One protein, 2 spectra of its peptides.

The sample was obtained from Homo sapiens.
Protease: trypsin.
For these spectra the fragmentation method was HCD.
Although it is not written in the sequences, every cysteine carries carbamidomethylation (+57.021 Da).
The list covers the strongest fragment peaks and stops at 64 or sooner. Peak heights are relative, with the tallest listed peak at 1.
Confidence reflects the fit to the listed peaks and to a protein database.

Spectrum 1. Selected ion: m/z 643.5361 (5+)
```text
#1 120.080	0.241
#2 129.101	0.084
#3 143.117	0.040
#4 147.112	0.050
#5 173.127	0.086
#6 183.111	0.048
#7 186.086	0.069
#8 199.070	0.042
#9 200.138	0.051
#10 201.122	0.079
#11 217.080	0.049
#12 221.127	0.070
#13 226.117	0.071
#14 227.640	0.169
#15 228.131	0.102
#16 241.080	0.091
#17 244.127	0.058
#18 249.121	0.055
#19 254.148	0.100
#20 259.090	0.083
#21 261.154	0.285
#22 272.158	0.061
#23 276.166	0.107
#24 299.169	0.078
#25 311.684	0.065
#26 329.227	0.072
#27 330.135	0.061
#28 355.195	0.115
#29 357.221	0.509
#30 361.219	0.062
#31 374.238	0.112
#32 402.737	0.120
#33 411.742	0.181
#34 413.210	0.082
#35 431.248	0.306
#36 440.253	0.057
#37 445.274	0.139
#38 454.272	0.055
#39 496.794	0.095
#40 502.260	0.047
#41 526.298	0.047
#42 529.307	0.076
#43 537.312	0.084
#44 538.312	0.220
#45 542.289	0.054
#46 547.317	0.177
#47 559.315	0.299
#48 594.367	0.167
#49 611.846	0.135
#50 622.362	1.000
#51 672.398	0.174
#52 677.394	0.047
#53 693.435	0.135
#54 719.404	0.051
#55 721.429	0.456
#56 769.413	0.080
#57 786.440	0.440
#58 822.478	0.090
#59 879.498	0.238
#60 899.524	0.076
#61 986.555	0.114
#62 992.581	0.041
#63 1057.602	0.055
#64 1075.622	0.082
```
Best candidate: RTVPPAVTGITFLSGGQSEEEASINLNAINK
Confidence: 99%
Other contenders: nothing close
Fragment matches: immonium F 120.080, y1-18 129.101, y1 147.112, internal-TV-28 173.127, internal-TV-18 183.111, internal-GQ 186.086, internal-SE-18 199.070, internal-IN-28 200.138, internal-TV 201.122, internal-SE 217.080, internal-TF-28 221.127, b4^2+ 227.640, internal-IN 228.131, internal-EE-18 241.080, y2-17 244.127, internal-TF 249.121, internal-AVT-18 254.148, internal-EE 259.090, y2 261.154, internal-AVT 272.158, b5^2+ 276.166, internal-LNA 299.169, b6^2+ 311.684, a3 329.227, internal-SGGQ 330.135, b3 357.221, b7^2+ 361.219, y3 374.238, b8-18^2+ 402.737, b8^2+ 411.742, internal-NLNA 413.210, b9-18^2+ 431.248, b9^2+ 440.253, y4 445.274, b4 454.272, b10^2+ 496.794, b11-18^2+ 538.312, y5-17 542.289, b11^2+ 547.317, y5 559.315, a6 594.367, b12-18^2+ 611.846, b6 622.362, y6 672.398, b13^2+ 677.394, a7 693.435, b7 721.429, y7-17 769.413, y7 786.440, b8 822.478, b9 879.498, y8 899.524, y9 986.555, b10 992.581, b11-18 1075.622

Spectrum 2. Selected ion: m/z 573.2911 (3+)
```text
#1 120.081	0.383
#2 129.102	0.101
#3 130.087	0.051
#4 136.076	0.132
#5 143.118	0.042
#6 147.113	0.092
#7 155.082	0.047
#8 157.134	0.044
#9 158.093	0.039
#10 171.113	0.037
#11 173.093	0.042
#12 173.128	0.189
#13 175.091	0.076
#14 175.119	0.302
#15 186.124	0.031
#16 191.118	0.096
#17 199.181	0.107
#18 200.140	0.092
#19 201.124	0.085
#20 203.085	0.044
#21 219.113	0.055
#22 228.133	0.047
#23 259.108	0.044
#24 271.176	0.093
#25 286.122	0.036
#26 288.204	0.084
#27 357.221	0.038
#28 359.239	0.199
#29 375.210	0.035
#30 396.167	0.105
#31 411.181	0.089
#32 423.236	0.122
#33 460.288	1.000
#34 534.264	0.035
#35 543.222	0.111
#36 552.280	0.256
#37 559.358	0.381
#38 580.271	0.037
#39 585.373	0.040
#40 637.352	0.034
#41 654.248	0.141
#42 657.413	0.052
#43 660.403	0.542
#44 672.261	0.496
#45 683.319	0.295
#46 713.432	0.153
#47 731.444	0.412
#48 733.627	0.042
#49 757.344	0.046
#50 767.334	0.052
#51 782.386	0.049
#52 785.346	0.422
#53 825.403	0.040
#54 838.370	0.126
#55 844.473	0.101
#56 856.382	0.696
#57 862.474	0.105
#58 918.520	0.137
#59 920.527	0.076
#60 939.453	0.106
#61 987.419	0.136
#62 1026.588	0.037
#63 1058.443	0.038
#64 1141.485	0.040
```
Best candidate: [Acetyl]-FSHEEIAMATVTALR
Confidence: 99%
Other contenders: nothing close
Fragment matches: immonium F 120.081, internal-AT-18 155.082, y1-17 158.093, internal-AT 173.093, internal-TV-28 173.128, internal-AM-28 175.091, y1 175.119, internal-TV 201.124, internal-AM 203.085, b2-18 259.108, y2-17 271.176, y2 288.204, y7-18^2+ 357.221, y3 359.239, b3-18 396.167, y8-17^2+ 423.236, y4 460.288, b4 543.222, y5 559.358, b5-18 654.248, y6 660.403, b5 672.261, y7-18 713.432, y7 731.444, b6-18 767.334, b6 785.346, b7-18 838.370, y8-18 844.473, b7 856.382, y8 862.474, b8 987.419, b9 1058.443, b10-18 1141.485

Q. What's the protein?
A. Fructose-bisphosphate aldolase A (ALDOA, P04075).

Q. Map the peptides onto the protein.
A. FSHEEIAMATVTALR (244-258), RTVPPAVTGITFLSGGQSEEEASINLNAINK (259-289).

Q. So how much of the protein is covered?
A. They cover 13% of the protein, 46 of its 364 residues.